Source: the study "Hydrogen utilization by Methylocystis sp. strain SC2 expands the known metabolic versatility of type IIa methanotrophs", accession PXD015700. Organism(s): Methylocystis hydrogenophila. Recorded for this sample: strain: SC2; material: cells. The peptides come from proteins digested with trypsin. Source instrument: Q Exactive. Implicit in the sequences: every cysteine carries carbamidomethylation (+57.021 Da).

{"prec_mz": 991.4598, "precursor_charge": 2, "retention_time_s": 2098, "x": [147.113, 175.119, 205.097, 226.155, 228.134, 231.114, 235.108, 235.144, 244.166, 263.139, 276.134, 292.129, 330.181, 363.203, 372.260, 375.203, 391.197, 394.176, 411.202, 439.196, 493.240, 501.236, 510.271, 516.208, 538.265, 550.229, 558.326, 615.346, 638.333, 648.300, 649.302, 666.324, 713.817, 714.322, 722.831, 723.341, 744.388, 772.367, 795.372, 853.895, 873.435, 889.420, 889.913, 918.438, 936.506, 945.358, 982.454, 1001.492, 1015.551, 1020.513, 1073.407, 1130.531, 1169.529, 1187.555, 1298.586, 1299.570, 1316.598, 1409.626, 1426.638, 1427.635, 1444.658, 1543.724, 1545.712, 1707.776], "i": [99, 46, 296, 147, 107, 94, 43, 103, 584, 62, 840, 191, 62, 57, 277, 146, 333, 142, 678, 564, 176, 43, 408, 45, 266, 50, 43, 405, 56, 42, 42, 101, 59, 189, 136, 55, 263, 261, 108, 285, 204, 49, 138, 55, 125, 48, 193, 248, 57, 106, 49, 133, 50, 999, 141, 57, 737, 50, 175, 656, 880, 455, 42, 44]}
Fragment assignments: 147.113 y1; 244.166 y2; 372.260 y3; 558.326 y5; 615.346 y6; 744.388 y7; 873.435 y8; 1001.492 y9; 1130.531 y10; 1187.555 y11; 1316.598 y12; 1444.658 y13; 722.831 y13^2+; 1543.724 y14; 772.367 y14^2+; 853.895 y15^2+; 889.420 y16^2+; 205.097 b2; 276.134 b3; 439.196 b4; 538.265 b5; 666.324 b6; 795.372 b7; 226.155 y2-H2O; 1298.586 y12-H2O; 1299.570 y12-NH3; 1426.638 y13-H2O; 1427.635 y13-NH3; 714.322 y13-NH3^2+; 649.302 b6-NH3; 411.202 a4; 510.271 a5; 638.333 a6; 982.454 parent-H2O^2+; 228.134 internal VQ; 235.108 internal AY; 235.144 internal YV-CO; 263.139 internal YV; 292.129 internal GAY; 391.197 internal YVQ
Proposed peptide: FGAYVQEGEQEEGGEKPK [99%]
Mods: none | Elemental formula: C86H128N22O32 | Calculated monoisotopic mass: 1980.9065 Da | Mass error: -0.7 ppm | Explained intensity: 87% | Backbone bonds with an ion: 15 of 17 | Neutral mass: 1980.905 Da